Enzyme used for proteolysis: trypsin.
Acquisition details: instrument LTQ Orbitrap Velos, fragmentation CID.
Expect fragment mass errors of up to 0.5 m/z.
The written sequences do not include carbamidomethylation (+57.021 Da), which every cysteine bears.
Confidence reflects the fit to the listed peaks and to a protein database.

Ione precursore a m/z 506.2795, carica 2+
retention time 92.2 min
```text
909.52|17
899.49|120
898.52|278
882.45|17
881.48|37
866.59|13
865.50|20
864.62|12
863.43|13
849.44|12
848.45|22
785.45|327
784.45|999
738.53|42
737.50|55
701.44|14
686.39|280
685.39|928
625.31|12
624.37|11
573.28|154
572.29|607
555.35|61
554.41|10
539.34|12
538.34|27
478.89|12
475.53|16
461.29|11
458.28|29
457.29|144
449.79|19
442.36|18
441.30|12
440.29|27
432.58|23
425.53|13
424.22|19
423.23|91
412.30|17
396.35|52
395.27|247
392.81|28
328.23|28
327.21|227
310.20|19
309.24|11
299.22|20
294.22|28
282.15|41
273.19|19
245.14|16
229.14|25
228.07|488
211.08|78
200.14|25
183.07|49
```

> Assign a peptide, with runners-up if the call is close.
INVLDYFK
Estimated probability: 99%

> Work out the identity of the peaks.
y2 at 294.22; y3 at 457.29; y4 at 572.29; y5 at 685.39; y6 at 784.45; y6^2 at 392.81; y7 at 898.52; b2 at 228.07; b3 at 327.21; b5 at 555.35; b7 at 865.50; y7-17 at 881.48; b2-17 at 211.08; b4-17 at 423.23; b5-17 at 538.34; b7-17 at 848.45; a2 at 200.14; b4-17 13C at 424.22; y3 13C at 458.28; b5-17 13C at 539.34; y4 13C at 573.28; y5 13C at 686.39; y6 13C at 785.45; b7-17 13C at 849.44; b7 13C at 866.59; y7-17 13C at 882.45; y7 13C at 899.49

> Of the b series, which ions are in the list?
b2, b3, b5 and b7.

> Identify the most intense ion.
What appears at m/z 784.45 is y6, namely the last 6 residues (VLDYFK), charge 1+.